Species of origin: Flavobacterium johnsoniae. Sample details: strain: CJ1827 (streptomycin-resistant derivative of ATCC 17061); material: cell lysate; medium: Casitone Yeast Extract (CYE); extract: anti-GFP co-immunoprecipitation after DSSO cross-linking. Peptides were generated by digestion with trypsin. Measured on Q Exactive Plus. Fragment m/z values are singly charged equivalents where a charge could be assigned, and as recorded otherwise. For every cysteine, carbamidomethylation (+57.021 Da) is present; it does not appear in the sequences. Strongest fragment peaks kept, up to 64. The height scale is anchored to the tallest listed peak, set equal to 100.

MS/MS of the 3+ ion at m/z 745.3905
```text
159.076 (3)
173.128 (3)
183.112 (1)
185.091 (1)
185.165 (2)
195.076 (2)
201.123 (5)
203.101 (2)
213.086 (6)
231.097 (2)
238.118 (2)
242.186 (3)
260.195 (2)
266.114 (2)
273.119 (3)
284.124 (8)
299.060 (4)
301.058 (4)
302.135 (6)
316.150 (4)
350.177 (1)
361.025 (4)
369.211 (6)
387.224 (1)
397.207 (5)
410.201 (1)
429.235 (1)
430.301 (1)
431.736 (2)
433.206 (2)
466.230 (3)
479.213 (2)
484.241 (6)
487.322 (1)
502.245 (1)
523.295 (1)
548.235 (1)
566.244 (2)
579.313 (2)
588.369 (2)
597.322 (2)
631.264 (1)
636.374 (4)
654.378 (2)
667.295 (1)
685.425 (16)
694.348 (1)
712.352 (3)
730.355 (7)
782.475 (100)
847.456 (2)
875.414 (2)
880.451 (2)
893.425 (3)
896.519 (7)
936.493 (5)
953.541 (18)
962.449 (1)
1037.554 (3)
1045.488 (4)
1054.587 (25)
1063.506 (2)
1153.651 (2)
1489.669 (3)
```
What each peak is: 159.076 int. TG, 173.128 int. LS-CO, 183.112 int. LS-H2O, 201.123 int. LS, 203.101 a2, 213.086 b2-H2O, 231.097 b2, 242.186 y2-H2O, 260.195 y2, 273.119 int. TGN, 284.124 b3-H2O, 302.135 b3, 316.150 int. SLD, 397.207 b4-H2O, 410.201 int. NPPT, 429.235 int. LSLD, 430.301 y4, 479.213 int. SLDY, 484.241 b5-H2O, 487.322 y5, 502.245 b5, 588.369 y6, 597.322 b6-H2O, 685.425 y7, 712.352 b7-H2O, 730.355 b7, 782.475 y8, 875.414 b8-H2O, 893.425 b8, 896.519 y9, 953.541 y10, 962.449 b9-H2O, 1037.554 y11-NH3, 1054.587 y11, 1063.506 b10-H2O, 1153.651 y12
Peptide call: ETALSLDYSTVTGNPPTGGLLK (prob. 99%)
PTMs: none; Molecular formula: C98H160N24O35; Bonds covered: 15 of 21; Source protein: Hypothetical lipoprotein (Fjoh_3180, A5FF18); Location: 251-272; Residues whose order the peaks leave open: E1-T2, L4-S5, L6-D7, S9-T10, G19-L20, L21-K22